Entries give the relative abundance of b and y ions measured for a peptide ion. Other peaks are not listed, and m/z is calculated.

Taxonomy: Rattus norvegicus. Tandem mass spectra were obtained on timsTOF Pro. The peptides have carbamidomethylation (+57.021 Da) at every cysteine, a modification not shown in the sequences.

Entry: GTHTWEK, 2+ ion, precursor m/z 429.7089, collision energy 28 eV
276.155 [389] <y2>
296.135 [728] <b3>
397.183 [409] <b4>
462.235 [375] <y3>
563.282 [999] <y4>
583.262 [736] <b5>
700.341 [333] <y5>
712.305 [194] <b6>
801.389 [201] <y6>

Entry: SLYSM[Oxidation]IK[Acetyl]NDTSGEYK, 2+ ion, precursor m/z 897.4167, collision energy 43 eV
201.123 [328] <b2>
310.176 [650] <y2>
364.187 [687] <b3>
439.219 [236] <y3>
451.219 [532] <b4>
496.240 [360] <y4>
583.272 [795] <y5>
598.254 [999] <b5>
684.320 [408] <y6>
711.338 [150] <b6>
799.347 [370] <y7>
881.444 [48] <b7>
913.390 [752] <y8>
1083.495 [650] <y9>
1110.514 [199] <b9>
1196.579 [398] <y10>
1343.615 [140] <y11>
1355.615 [129] <b12>
1430.647 [392] <y12>
1593.710 [48] <y13>

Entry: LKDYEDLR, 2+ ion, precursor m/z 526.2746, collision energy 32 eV
242.186 [175] <b2>
288.203 [320] <y2>
357.213 [421] <b3>
403.230 [206] <y3>
532.273 [249] <y4>
649.319 [65] <b5>
695.336 [237] <y5>
764.346 [31] <b6>
810.363 [999] <y6>
938.458 [446] <y7>